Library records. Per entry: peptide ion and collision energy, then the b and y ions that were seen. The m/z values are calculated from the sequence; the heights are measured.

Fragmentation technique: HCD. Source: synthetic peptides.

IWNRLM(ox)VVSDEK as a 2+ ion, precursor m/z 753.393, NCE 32
147.113	63	y1
276.155	100	y2
300.171	9	b2
391.182	17	y3
415.721	14	b6^2+
465.255	9	b7^2+
478.214	49	y4
570.315	23	b4
577.283	20	y5
676.351	9	y6
683.399	9	b5
696.851	11	y11^2+
830.434	20	b6
929.503	31	b7
1028.571	31	b8
1115.603	11	b9
1230.630	63	b10
1359.673	26	b11

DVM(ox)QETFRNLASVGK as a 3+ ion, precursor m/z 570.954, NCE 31
147.113	20	y1
204.134	38	y2
215.103	25	b2
303.203	12	y3
362.138	12	b3
390.235	14	y4
422.754	5	y8^2+
461.272	9	y5
496.288	8	y9^2+
546.812	25	y10^2+
574.356	2	y6
611.333	32	y11^2+
675.362	65	y12^2+
688.399	3	y7
748.880	100	y13^2+
754.364	2	b13^2+
798.414	3	y14^2+
991.568	2	y9
1092.616	4	y10
1137.499	1	b9
1221.659	3	y11

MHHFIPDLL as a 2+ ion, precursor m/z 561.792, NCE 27
132.102	24	y1
245.186	23	y2
269.107	6	b2
333.663	3	b5^2+
382.189	3	b6^2+
406.166	19	b3
439.703	42	b7^2+
457.266	49	y4
496.245	25	b8^2+
553.234	38	b4
570.350	2	y5
666.318	100	b5
878.398	67	b7
991.482	29	b8

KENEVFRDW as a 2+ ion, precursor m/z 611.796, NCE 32
205.097	18	y1
258.145	11	b2
320.124	5	y2
372.188	2	b3
452.238	3	b7^2+
476.225	11	y3
483.227	2	y7^2+
501.230	10	b4
509.751	23	b8^2+
600.299	5	b5
623.294	37	y4
722.362	42	y5
851.405	24	y6
965.448	100	y7
1094.490	83	y8

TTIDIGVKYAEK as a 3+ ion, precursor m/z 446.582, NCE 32
147.113	60	y1
203.103	24	b2
347.193	13	y3
397.724	17	y7^2+
454.266	46	y8^2+
510.256	49	y4
511.779	44	y9^2+
568.322	39	y10^2+
618.845	10	y11^2+
638.351	39	y5
737.419	19	y6
794.441	100	y7
907.525	29	y8
1022.552	48	y9